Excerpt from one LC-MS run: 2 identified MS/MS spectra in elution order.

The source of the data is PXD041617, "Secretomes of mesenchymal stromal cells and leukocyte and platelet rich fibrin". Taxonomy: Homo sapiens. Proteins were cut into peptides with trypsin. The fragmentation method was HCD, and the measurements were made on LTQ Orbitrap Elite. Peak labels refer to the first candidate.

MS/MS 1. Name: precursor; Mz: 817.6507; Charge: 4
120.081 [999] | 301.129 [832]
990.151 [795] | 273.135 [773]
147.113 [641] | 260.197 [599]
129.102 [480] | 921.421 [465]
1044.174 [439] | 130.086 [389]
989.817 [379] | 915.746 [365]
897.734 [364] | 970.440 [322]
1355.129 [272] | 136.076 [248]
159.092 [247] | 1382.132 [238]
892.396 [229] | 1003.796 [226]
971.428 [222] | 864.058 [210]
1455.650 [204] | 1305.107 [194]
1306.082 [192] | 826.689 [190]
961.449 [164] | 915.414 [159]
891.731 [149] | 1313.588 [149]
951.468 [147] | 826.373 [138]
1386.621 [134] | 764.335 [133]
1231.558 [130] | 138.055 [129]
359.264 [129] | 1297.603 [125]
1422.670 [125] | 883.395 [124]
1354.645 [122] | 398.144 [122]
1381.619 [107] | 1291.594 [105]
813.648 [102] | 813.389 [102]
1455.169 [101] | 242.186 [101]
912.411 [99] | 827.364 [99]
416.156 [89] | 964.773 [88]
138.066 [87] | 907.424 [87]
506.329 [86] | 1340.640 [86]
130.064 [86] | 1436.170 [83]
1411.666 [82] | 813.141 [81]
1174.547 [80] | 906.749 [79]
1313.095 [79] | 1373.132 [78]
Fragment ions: 147.11: y1, 260.20: y2, 359.26: y3, 506.33: y4, 951.47: y25^3, 989.82: y26^3, 1044.17: y27^3, 301.13: b2, 416.16: b3, 764.34: b20^3, 864.06: b22^3, 897.73: b23^3, 1381.62: b24^2, 921.42: b24^3, 1455.17: b25^2, 970.44: b25^3, 129.10: y1-18, 130.09: y1-17, 242.19: y2-18, 398.14: b3-18, 273.14: a2, 813.14: p-18^4, 813.39: p-17^4, 120.08: imm. F, 136.08: imm. Y, 159.09: imm. W, 990.15: y26^3 isotope, 1382.13: b24^2 isotope
Matches:
  HYDGSYSTFGERYGRNQGNTWLTAFVLK [0.90]
Calculated monoisotopic mass: 3266.5534 Da | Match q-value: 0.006 | Residues whose order the peaks leave open: G4-T20, W21-L22

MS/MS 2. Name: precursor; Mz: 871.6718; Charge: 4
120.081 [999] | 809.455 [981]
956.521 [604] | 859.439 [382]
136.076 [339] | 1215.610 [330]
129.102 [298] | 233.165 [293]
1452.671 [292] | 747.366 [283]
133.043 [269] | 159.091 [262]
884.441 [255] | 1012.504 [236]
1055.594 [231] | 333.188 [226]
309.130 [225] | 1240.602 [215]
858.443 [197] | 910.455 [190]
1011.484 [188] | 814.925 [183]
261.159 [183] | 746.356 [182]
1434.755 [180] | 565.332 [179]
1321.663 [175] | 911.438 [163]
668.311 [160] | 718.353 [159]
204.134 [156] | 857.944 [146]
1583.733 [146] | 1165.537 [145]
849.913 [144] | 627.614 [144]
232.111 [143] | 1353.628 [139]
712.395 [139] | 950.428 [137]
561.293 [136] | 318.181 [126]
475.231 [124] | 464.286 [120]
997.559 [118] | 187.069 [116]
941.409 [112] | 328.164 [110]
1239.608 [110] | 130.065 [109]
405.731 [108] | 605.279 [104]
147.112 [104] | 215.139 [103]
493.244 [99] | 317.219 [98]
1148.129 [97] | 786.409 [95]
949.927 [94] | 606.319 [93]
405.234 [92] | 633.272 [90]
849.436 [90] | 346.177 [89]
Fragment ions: 147.11: y1, 204.13: y2, 317.22: y3, 464.29: y4, 565.33: y5, 712.40: y6, 809.46: y7, 405.23: y7^2, 956.52: y8, 1055.59: y9, 1215.61: y10, 261.16: b2, 318.18: b3, 1165.54: b10, 1353.63: b12, 1452.67: b13, 1583.73: b14, 949.93: b18^2, 129.10: y1-18, 668.31: b12-18^2, 941.41: b18-17^2, 233.17: a2, 187.07: int. AD, 328.16: int. PFT-18, 346.18: int. PFT, 493.24: int. FPFT, 120.08: imm. F, 133.04: imm. C(cam), 950.43: b18^2 isotope
Matches:
  LFGFC[+57.0215]PTRADSTVMGGNSAGELC[+57.0215]VFPFTFLGK [0.99]
Calculated monoisotopic mass: 3482.6461 Da | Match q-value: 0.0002 | Residues whose order the peaks leave open: L1-F2, F4-D10, S11-T12, G15-S18, A19-L22